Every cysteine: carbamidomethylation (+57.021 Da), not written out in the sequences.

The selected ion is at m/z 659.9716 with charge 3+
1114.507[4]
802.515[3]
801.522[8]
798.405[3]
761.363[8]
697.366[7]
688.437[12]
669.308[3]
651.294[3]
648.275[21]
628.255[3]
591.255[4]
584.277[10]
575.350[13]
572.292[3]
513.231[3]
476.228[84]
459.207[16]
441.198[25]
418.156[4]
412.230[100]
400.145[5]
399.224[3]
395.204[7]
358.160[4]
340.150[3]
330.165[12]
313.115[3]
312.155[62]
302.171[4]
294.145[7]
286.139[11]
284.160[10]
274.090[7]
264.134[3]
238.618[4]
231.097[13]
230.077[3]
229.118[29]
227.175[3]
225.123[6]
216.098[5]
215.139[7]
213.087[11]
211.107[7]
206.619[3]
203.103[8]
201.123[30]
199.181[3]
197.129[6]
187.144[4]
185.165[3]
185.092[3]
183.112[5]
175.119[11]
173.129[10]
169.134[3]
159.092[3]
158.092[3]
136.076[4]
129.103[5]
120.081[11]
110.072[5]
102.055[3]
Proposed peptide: (fo)-SLTELDLSDNTLGDPGM(ox)R 75% or (fo)-SLTELDLSDNTLGDP(ox)GMR 10%
Species: Mus musculus; Observed mass: 1976.893 Da
Matched peaks (first sequence): y1 +R at 175.119 | y4 +PGM(ox) at 476.228 | y4^2+ at 238.618 | y5 +D at 591.255 | y6 +G at 648.275 | y7 +L at 761.363 | b2 +(fo)-SL at 229.118 | b3 +T at 330.165 | b4 +E at 459.207 | b5 +L at 572.292 | y1-NH3 at 158.092 | y4-CH4SO at 412.230 | y4-CH4SO^2+ at 206.619 | y6-CH4SO at 584.277 | y7-CH4SO at 697.366 | y8-CH4SO at 798.405 | y11-CH4SO at 1114.507 | b2-H2O at 211.107 | b3-H2O at 312.155 | b4-H2O at 441.198 | b6-H2O at 669.308 | a2 at 201.123 | a3 at 302.171 | internal-DP-CO at 185.092 | internal-LT-CO at 187.144 | internal-LT-H2O at 197.129 | internal-TE-CO at 203.103 | internal-DP at 213.087 | internal-LT at 215.139 | internal-NT at 216.098 | internal-DN at 230.077 | internal-TE at 231.097 | internal-LGD at 286.139 | internal-ELD-H2O at 340.150 | internal-ELD at 358.160 | internal-SDNT at 418.156 | E immonium at 102.055

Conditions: The sample material stems from Mus musculus. Peptides were generated by digestion with trypsin. Instrument and fragmentation method: Q Exactive HF, HCD.